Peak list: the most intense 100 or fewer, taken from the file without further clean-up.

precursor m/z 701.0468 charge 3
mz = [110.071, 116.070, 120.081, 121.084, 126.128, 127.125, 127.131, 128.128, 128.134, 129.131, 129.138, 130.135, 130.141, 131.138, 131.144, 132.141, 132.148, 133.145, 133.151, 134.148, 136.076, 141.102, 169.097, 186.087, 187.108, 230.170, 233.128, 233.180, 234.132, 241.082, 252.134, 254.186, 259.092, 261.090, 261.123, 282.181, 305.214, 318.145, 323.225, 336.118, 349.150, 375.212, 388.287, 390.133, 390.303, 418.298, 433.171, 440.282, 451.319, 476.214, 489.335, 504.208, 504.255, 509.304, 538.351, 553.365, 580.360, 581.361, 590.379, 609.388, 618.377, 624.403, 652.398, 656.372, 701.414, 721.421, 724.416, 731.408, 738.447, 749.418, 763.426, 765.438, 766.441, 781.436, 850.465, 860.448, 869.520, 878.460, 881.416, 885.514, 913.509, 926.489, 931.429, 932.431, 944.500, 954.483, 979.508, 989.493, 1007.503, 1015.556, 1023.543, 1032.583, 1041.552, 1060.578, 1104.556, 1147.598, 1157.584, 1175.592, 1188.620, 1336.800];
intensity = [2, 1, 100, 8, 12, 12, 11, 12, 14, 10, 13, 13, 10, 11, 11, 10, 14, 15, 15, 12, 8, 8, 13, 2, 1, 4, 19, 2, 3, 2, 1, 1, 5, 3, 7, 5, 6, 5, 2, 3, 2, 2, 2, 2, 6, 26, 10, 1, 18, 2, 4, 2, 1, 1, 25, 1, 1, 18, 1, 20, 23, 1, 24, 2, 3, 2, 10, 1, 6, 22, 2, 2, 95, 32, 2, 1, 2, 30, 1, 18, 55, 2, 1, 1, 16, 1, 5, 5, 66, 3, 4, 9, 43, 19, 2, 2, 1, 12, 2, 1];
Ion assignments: 451.319 = y1 | 538.351 = y2 | 609.388 = y3 | 724.416 = y4 | 781.436 = y5 | 944.500 = y6 | 1041.552 = y7 | 1188.620 = y8 | 418.298 = b1 | 581.361 = b2 | 652.398 = b3 | 766.441 = b4 | 913.509 = b5 | 1060.578 = b6 | 763.426 = y5-18 | 926.489 = y6-18 | 1023.543 = y7-18 | 749.418 = b4-17 | 390.303 = a1 | 553.365 = a2 | 624.403 = a3 | 738.447 = a4 | 885.514 = a5 | 1032.583 = a6 | 186.087 = internal AN | 233.128 = internal PY-28 | 261.123 = internal PY | 318.145 = internal PYG | 336.118 = internal YGD | 349.150 = internal YAN | 433.171 = internal PYGD | 504.208 = internal PYGDA | 120.081 = imm. F | 136.076 = imm. Y | 305.214 = cleaved tag | 126.128 = reporter | 127.125 = reporter | 127.131 = reporter | 128.128 = reporter | 128.134 = reporter | 129.131 = reporter | 129.138 = reporter | 130.135 = reporter | 130.141 = reporter | 131.138 = reporter | 131.144 = reporter | 132.141 = reporter | 132.148 = reporter | 133.145 = reporter | 133.151 = reporter | 134.148 = reporter | 121.084 = imm. F M+1 | 234.132 = internal PY-28 M+1
Leading candidate: (+304.21)-IYANFFPYGDASK(+304.21)
Match confidence: very high
Mods: a TMTpro tag on the N-terminus and a TMTpro tag on K13; Molecular formula: C88[13C]14H147N17[15N]4O26; Theoretical neutral mass: 2100.1177 Da; Bonds covered: 12 of 12; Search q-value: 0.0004; Neutral mass: 2100.119 Da

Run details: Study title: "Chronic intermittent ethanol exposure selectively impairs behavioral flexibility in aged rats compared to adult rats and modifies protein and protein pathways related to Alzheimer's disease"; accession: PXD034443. Taxonomy: Rattus norvegicus. The digesting enzyme was trypsin. Acquired on Q Exactive HF.